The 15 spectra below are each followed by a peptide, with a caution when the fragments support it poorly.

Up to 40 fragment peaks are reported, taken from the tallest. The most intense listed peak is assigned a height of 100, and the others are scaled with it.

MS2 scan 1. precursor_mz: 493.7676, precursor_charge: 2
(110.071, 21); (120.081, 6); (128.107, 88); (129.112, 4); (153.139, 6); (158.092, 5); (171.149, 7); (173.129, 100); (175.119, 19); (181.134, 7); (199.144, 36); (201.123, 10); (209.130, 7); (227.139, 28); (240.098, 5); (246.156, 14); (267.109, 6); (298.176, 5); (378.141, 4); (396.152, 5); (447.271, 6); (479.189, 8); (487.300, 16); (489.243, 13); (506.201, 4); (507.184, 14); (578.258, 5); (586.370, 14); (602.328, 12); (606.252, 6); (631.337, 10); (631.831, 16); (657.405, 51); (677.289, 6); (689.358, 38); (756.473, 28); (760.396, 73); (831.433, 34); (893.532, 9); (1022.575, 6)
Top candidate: (ac)-LAASLNEAR, good
Calculated mass: 985.5193 Da
Error: +1.4 ppm
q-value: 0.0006
Neutral mass: 985.521 Da
Interpreted peaks:
ion	m/z
a1	128.107
immonium R	129.112
y1-17	158.092
internal-SL-28	173.129
y1	175.119
a2	199.144
internal-SL	201.123
b2-18	209.130
b2	227.139
y2	246.156
b3	298.176
y4	489.243
y5	602.328
y6	689.358
y7	760.396
y8	831.433

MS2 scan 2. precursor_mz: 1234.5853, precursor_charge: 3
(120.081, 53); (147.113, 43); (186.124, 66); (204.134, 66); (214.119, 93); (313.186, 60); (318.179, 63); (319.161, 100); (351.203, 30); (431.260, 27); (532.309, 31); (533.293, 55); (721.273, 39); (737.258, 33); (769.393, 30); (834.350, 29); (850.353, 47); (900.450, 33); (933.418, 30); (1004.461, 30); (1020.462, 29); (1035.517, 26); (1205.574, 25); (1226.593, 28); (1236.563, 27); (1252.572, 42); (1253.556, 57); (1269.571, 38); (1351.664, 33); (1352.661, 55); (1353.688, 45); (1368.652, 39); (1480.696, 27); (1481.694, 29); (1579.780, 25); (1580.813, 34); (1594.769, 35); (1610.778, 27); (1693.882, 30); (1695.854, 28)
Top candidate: SAM(ox)C(cam)AEAIVAGLSVETLEGTTLEVGC(cam)SGDMLTINGK isolated at M+1, good
Calculated mass: 3699.7352 Da
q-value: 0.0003
Neutral mass: 3700.734 Da (M+1 peak)
Interpreted peaks:
ion	m/z
y1	147.113
y2-18	186.124
y2	204.134
y3	318.179
y4	431.260
y5	532.309
b7	737.258
b8	850.353
b10	1020.462
y10	1035.517
y12	1252.572
y14	1480.696
y14 13C	1481.694

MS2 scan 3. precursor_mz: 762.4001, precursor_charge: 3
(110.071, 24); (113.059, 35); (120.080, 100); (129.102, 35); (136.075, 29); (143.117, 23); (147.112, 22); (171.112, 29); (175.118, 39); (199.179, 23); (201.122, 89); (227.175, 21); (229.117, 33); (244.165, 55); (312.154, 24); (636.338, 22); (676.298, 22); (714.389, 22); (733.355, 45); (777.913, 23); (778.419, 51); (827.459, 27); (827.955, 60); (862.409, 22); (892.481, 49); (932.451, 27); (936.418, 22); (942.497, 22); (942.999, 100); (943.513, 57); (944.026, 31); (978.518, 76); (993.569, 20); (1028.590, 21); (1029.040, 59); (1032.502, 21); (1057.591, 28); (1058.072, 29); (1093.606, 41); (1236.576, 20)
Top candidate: not identified
Neutral mass: 2284.178 Da

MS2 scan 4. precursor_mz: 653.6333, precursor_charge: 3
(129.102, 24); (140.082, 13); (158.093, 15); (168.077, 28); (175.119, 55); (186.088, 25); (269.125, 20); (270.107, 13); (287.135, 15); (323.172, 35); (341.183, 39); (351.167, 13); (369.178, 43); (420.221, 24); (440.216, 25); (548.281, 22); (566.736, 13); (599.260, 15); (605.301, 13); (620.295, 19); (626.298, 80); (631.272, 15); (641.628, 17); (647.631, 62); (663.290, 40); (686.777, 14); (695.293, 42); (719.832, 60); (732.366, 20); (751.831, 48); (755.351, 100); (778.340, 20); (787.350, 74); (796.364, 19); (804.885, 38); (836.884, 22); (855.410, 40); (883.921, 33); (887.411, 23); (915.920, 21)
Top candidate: QGTVALQEAQDTM(ox)QGTSR with a sodium ion in place of a proton (+21.982 Da); the site is not settled, good
Neutral mass: 1957.878 Da
Interpreted peaks:
ion	m/z
a2	158.093
b2-18	168.077
y1	175.119
b2	186.088
b3-18	269.125
b3-17	270.107
b3	287.135
b4-17	369.178
y4	420.221
b5-17	440.216
y5	548.281
prec-18^3	647.631
y12-64^2	663.290
y12-17^2	686.777
y12^2	695.293
y13-64^2	719.832
y7-64	732.366
y13^2	751.831
y14-64^2	755.351
y14^2	787.350
y7	796.364
y15-64^2	804.885
y15^2	836.884
y16-64^2	855.410
y17-64^2	883.921
y16^2	887.411
y17^2	915.920

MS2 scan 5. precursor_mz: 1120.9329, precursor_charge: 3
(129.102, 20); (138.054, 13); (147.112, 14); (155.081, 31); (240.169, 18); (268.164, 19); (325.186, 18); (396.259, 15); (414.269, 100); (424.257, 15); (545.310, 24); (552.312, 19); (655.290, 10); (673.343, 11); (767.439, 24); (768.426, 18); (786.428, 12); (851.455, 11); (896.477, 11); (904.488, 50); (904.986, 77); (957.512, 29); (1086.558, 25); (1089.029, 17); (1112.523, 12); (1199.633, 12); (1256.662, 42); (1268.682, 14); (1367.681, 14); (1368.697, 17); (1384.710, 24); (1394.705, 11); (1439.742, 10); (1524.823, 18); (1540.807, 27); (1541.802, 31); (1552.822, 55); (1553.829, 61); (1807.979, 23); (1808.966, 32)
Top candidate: GSLGATGEIKGPTVGGGLPGIGVQGLEGNLQMPGIK isolated at M+1, fair
Neutral mass: 3359.777 Da (M+1 peak)
Interpreted peaks:
ion	m/z
y1-18	129.102
y1	147.112
internal-GP	155.081
internal-GLP	268.164
internal-GGLP	325.186
y4-18	396.259
y4	414.269
internal-PGIGV	424.257
y5	545.310
internal-PGIGVQ	552.312
b10-18	896.477
y18^2	904.488
y18^2 13C	904.986
y9	957.512
y10	1086.558
y11	1199.633
y12	1256.662
b14	1268.682
y13-17	1367.681
y13	1384.710
b17	1439.742
a18	1524.823
y15	1540.807
b34-18^2	1541.802
b18	1552.822
b18 13C	1553.829
y18	1807.979

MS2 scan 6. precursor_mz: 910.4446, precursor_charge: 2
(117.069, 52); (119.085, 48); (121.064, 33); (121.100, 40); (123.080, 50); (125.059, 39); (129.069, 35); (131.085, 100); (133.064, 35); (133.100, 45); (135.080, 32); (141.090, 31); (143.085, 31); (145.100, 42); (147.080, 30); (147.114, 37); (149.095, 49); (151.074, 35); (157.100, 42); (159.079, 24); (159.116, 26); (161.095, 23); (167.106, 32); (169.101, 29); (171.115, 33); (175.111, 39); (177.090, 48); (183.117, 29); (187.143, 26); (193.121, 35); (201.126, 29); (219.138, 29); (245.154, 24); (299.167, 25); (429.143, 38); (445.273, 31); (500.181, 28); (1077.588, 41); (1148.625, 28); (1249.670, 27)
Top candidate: C(pyrocam)AVDAATAYENILNAIK, speculative
Neutral mass: 1818.875 Da
Interpreted peaks:
ion	m/z
y1	147.114
b4	429.143
y4	445.273
b5	500.181
y9	1077.588
y10	1148.625
y11	1249.670

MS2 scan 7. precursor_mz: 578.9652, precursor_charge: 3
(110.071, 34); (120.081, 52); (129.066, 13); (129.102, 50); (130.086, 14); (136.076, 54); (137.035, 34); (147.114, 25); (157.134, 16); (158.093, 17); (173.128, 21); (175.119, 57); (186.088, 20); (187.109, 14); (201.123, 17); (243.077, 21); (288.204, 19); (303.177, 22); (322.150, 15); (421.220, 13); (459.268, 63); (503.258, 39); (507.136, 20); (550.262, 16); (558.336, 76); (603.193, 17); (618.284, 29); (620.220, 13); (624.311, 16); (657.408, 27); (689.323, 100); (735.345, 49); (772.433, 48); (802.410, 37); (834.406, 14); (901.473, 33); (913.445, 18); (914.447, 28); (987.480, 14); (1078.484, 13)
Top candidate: (ac)-AHAVEGQVEDVVGNLR, good
Calculated mass: 1733.8697 Da
Error: +2.4 ppm
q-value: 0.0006
Neutral mass: 1733.874 Da
Interpreted peaks:
ion	m/z
immonium H	110.071
y1-17	158.093
y1	175.119
internal-GQ	186.088
y2	288.204
b3	322.150
b4	421.220
y4	459.268
b5	550.262
y5	558.336
y6	657.408
b7	735.345
y7	772.433
y15-18^2	802.410
b8	834.406
y8	901.473
b10	1078.484

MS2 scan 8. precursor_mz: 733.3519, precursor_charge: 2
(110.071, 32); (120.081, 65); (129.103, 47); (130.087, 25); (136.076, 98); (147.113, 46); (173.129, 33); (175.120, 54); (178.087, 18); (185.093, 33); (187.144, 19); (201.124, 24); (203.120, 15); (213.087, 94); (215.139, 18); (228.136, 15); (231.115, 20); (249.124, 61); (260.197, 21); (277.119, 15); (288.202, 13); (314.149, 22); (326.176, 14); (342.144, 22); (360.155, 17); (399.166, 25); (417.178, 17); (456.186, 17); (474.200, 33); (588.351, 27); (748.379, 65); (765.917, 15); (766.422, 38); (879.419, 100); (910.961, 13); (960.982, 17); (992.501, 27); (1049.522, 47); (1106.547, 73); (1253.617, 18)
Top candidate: (+26)-EGFGGLMC(cam)SAAAIR, fair
Neutral mass: 1464.689 Da
Interpreted peaks:
ion	m/z
immonium F	120.081
y1	175.120
a2	185.093
b2	213.087
internal-GGL	228.136
y2	288.202
b3-18	342.144
b3	360.155
b4-18	399.166
b4	417.178
b5-18	456.186
b5	474.200
y6	588.351
y7	748.379
y8	879.419
y9	992.501
y10	1049.522
y11	1106.547
y12	1253.617

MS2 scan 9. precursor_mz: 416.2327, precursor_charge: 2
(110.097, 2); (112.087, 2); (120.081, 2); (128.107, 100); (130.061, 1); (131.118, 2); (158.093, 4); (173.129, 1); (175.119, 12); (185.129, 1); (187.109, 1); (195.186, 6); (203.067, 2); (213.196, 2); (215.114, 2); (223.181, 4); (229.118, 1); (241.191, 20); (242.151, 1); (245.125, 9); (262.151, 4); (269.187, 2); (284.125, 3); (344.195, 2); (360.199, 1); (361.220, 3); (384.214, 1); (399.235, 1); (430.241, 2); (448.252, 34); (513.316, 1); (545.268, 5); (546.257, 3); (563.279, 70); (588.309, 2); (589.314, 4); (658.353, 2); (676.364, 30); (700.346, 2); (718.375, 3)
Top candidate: (ac)-LLDSVSR, good
Calculated mass: 830.4498 Da
Error: +1.3 ppm
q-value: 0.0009
Neutral mass: 830.451 Da
Interpreted peaks:
ion	m/z
immonium R-17	112.087
a1	128.107
y1-17	158.093
y1	175.119
internal-SV	187.109
internal-DS	203.067
internal-LD	229.118
a2	241.191
y2-17	245.125
y2	262.151
b2	269.187
y3-17	344.195
y3	361.220
b3	384.214
y4-18	430.241
y4	448.252
y5-18	545.268
y5-17	546.257
y5	563.279
y6-18	658.353
y6	676.364

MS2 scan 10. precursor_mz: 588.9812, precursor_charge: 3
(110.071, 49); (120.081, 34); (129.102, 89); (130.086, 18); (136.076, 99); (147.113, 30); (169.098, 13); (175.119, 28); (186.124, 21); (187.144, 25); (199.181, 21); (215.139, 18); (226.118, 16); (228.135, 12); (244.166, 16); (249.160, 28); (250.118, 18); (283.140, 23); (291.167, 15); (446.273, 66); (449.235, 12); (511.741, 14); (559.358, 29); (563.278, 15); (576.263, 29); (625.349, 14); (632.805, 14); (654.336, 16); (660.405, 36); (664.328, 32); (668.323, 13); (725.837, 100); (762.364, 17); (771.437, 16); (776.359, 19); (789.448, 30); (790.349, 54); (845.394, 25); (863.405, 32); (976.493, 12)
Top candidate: YLYHGQTLETLGGK(cam)K, fair
Neutral mass: 1763.922 Da
Interpreted peaks:
ion	m/z
immonium H	110.071
y1-18	129.102
y1-17	130.086
immonium Y	136.076
y1	147.113
internal-TL-28	187.144
internal-TL	215.139
internal-LGG	228.135
a2	249.160
y4	446.273
y5	559.358
y6	660.405
b6	762.364
y7-18	771.437
y7	789.448
b7-18	845.394
b7	863.405
b8	976.493

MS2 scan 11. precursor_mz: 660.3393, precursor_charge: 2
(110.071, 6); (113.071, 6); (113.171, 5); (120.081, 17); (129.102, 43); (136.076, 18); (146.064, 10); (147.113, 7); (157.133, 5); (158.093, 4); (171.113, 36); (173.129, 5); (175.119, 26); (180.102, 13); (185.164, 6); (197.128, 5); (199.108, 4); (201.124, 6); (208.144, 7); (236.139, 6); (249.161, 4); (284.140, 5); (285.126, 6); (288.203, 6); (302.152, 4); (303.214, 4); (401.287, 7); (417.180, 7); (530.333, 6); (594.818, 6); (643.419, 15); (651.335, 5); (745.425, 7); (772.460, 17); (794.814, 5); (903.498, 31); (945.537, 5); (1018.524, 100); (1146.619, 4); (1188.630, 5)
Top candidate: (ac)-MKDMELELLR, fair; MK(ac)DMELELLR, speculative
The peaks do not settle the modification site.
Neutral mass: 1318.664 Da
Interpreted peaks, assuming the first:
ion	m/z
a1	146.064
y1-17	158.093
y1	175.119
b2-18	284.140
b2-17	285.126
y2	288.203
b2	302.152
y3	401.287
b3	417.180
y4	530.333
y5	643.419
prec-18^2	651.335
y6	772.460
y7	903.498
y8	1018.524
y9	1146.619

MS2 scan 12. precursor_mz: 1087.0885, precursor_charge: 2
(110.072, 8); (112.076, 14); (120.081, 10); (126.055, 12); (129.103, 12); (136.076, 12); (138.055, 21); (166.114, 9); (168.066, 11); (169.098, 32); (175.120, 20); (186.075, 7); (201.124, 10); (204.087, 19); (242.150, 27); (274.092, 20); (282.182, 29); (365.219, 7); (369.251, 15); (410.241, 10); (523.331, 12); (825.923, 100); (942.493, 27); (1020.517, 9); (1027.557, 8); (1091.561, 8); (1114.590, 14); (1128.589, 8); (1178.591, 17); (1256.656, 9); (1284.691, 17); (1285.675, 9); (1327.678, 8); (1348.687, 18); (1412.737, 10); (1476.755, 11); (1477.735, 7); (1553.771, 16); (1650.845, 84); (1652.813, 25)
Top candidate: LQPALPPEAQSVPELEEVAR, good
Calculated mass: 2172.1426 Da
Error: +9.1 ppm
Neutral mass: 2172.162 Da
Interpreted peaks:
ion	m/z
internal-PA	169.098
y1	175.120
b2	242.150
internal-PAL	282.182
b4	410.241
b5	523.331
y15^2	825.923
y8	942.493
b10-18	1027.557
b11-18	1114.590
y10	1128.589
y11	1256.656
y12	1327.678
y14	1553.771
y15	1650.845

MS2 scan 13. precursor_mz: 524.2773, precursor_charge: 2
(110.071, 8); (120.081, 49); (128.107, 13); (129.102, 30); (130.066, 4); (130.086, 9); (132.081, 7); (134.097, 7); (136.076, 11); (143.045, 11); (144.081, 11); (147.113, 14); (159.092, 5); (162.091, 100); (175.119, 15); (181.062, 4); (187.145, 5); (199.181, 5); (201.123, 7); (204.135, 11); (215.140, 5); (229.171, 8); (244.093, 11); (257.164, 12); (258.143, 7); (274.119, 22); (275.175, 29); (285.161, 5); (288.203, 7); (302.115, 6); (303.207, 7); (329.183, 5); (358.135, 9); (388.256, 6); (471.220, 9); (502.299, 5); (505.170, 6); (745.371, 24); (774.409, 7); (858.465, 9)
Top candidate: (ac)-FLDQNLQK, good
Calculated mass: 1046.5397 Da
Error: +0.4 ppm
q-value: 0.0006
Neutral mass: 1046.540 Da
Interpreted peaks:
ion	m/z
immonium F	120.081
y1-18	129.102
y1-17	130.086
y1	147.113
a1	162.091
internal-DQ	244.093
y2-17	258.143
y2	275.175
b2-18	285.161
internal-DQN	358.135
y3	388.256
internal-LDQN	471.220
y4	502.299
y6	745.371
y7	858.465

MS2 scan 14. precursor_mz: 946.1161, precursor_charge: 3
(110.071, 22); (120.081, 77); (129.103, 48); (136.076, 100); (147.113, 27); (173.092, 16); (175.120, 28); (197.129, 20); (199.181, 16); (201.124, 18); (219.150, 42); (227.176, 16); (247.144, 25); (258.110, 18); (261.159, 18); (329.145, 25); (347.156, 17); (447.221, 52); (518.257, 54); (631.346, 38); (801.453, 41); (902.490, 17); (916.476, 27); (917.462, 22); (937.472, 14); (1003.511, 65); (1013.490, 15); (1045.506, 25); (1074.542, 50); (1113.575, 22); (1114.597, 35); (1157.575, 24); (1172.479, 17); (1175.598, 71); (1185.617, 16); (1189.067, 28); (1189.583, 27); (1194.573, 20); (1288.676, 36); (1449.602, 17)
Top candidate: FVS(fo)SSSSGAYGGGYGGVLTASDGLLAGNEK, speculative; FVSS(fo)SSSGAYGGGYGGVLTASDGLLAGNEK, speculative; FVSSSSS(fo)GAYGGGYGGVLTASDGLLAGNEK, speculative; FVSSSS(fo)SGAYGGGYGGVLTASDGLLAGNEK, speculative
The peaks do not settle the modification site.
Neutral mass: 2835.326 Da
Interpreted peaks, assuming the first:
ion	m/z
immonium F	120.081
y1-18	129.103
immonium Y	136.076
y1	147.113
internal-TA	173.092
internal-LL-28	199.181
a2	219.150
internal-LL	227.176
b2	247.144
y4	447.221
y5	518.257
y6	631.346
y8	801.453
y9	916.476
y10	1003.511
y11	1074.542
y12-18	1157.575
b13	1172.479
y12	1175.598
y26^2	1194.573
y13	1288.676
b16	1449.602

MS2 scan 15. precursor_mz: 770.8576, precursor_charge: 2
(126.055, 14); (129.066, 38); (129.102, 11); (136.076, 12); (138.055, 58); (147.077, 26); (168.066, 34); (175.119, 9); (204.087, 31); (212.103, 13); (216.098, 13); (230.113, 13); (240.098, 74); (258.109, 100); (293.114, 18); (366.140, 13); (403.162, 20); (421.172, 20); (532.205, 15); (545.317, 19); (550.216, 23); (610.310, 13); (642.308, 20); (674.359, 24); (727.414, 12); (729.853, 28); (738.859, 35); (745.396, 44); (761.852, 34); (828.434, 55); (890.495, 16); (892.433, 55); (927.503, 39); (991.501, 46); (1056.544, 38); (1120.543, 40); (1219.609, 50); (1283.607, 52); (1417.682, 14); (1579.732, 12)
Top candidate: (ac)-SQYEVM(ox)AEQNRK, fair
Neutral mass: 1539.701 Da
Interpreted peaks:
ion	m/z
y1-18	129.102
immonium Y	136.076
a2	230.113
b2-18	240.098
b2	258.109
internal-YE	293.114
b3-18	403.162
b3	421.172
b4-18	532.205
y4	545.317
b4	550.216
y10-64^2	610.310
y10^2	642.308
y5	674.359
prec-64^2	738.859
y6	745.396
prec-18^2	761.852
y7-64	828.434
y7	892.433
y8-64	927.503
y8	991.501
y9-64	1056.544
y9	1120.543
y10-64	1219.609
y10	1283.607

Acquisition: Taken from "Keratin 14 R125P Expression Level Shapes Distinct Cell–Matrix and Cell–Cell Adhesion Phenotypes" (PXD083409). The sample was taken from Homo sapiens. The enzyme used for digestion was trypsin. Instrument | Q Exactive HF.